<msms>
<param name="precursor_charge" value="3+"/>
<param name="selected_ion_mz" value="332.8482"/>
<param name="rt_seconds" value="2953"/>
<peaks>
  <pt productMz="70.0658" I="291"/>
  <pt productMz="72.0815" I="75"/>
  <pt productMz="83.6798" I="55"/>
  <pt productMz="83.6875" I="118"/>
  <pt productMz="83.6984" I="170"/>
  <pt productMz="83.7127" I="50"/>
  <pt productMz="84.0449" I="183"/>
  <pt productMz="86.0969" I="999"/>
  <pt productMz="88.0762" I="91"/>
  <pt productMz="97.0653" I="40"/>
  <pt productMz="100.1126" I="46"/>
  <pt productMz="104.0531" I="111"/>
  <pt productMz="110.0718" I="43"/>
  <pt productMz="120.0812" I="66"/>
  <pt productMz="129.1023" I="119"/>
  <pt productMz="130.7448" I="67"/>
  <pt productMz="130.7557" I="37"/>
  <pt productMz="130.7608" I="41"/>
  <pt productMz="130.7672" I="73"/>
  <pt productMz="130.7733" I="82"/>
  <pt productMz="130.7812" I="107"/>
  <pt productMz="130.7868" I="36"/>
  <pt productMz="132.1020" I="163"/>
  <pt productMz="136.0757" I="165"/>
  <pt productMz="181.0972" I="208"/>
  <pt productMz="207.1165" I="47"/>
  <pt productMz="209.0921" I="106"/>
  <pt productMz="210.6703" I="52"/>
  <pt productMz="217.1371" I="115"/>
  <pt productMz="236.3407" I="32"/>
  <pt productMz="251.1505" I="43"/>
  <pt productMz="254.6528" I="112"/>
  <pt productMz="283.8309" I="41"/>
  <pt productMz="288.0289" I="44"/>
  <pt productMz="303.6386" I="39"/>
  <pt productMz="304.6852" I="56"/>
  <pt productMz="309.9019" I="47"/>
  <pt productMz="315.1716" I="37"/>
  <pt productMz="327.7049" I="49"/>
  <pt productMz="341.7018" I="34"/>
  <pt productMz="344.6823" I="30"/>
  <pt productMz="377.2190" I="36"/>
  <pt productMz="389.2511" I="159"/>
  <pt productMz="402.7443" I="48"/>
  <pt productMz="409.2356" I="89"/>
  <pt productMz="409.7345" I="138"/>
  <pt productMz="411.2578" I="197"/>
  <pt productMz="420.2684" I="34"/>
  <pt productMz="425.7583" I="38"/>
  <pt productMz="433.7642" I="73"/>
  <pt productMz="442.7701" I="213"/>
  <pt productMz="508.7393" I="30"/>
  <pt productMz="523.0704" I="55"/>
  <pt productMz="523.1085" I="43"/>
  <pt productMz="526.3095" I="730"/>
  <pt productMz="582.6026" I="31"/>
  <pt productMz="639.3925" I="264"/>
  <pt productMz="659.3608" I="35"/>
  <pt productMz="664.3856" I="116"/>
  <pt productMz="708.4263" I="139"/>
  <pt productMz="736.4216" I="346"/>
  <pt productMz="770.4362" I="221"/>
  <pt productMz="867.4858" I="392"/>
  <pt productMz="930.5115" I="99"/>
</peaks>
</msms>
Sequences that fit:
1) EPMLHTRL (0.99)
PTMs: none | Formula: C43H73N13O12S | Calculated mass: 995.5222 Da | Explained intensity: 49% | Cleavages seen: 6 of 7 | Protein: RNA polymerase II subunit A C-terminal domain phosphatase (CTDP1, Q9Y5B0) | Observed mass: 995.523 Da
Interpreted peaks: immonium P 70.0658; immonium E-H2O 84.0449; immonium L/I 86.0969; immonium M 104.0531; immonium H 110.0718; y1 132.1020; b2-H2O 209.0921; internal-LH 251.1505; y4-H2O²⁺ 254.6528; y3 389.2511; y4 526.3095; y5 639.3925; y6 770.4362; y7 867.4858

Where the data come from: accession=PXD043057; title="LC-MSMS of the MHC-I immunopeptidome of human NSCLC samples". Sample: Homo sapiens. Sample conditions: material: lung tumor tissue; clinical group: non-small cell lung carcinoma; extract: MHC class I immunoprecipitation (W6/32), eluted peptides. Take into account that no protease digestion was applied to these peptides. The mass spectrometer was orbitrap.